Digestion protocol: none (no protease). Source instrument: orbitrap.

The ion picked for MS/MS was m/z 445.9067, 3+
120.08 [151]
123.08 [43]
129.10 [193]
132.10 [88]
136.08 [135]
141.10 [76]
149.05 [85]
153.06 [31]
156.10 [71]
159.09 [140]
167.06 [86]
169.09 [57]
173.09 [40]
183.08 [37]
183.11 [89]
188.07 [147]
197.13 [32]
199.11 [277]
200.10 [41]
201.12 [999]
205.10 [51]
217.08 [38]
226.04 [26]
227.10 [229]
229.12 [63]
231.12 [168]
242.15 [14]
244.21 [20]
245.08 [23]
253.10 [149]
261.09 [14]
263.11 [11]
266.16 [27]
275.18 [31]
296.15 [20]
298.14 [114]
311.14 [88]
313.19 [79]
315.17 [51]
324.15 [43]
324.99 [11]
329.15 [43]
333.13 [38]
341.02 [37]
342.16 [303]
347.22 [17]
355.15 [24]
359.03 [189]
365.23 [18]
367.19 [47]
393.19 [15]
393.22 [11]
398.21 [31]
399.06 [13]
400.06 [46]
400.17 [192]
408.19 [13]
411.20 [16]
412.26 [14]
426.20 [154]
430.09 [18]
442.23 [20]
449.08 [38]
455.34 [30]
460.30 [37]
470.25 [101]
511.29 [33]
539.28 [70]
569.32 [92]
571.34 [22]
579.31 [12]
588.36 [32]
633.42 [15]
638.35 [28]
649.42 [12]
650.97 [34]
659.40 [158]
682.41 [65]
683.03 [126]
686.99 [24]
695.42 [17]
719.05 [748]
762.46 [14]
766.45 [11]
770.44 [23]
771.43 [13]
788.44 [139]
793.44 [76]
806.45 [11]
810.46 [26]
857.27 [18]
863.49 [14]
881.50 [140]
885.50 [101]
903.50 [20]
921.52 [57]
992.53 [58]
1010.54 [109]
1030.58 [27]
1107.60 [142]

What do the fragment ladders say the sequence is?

The uncharged mass of the precursor at m/z 445.9067 (3+) is 1334.698 Da.

y series, read from the C-terminus, beginning at water plus a proton (19.018):
y1 205.10: +186.08 = W
y2 342.16: +137.06 = H
y3 470.25: +128.09 = K
y4 569.32: +99.07 = V
y5 682.41: +113.09 = L/I
y6 810.46: +128.05 = Q
y7 881.50: +71.04 = A
y8 1010.54: +129.04 = E
y9 1107.60: +97.06 = P
Last y -> MH+ (whole peptide): 228.11 = a gap that could be D + L/I, or E + V, or M + P, or N + N

What the steps support is [228.11 Da]PEAQLVKHW; they leave the rest open. Leu and Ile weigh the same, so both are written L.

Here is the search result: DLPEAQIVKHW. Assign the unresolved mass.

228.11 Da is DL, whose residues add up to 228.111.
Total: 1334.698 Da calculated, 1334.698 Da from the precursor.

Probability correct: 0.99
Marked peaks:
  201.12 a2
  342.16 y2
  426.20 internal-PEAQ
  1107.60 y9
  881.50 y7
  159.09 immonium W
  298.14 internal-PEA
  1010.54 y8
  470.25 y3
  569.32 y4
  311.14 internal-EAQ-H2O
  313.19 internal-AQI
  793.44 y6-NH3
  539.28 internal-PEAQI
  682.41 y5
  229.12 b2
  992.53 y8-H2O
  205.10 y1
  324.15 y2-H2O
  329.15 internal-EAQ
  638.35 internal-PEAQIV
  810.46 y6
  442.23 internal-EAQI
  365.23 internal-VKH
  412.26 internal-AQIV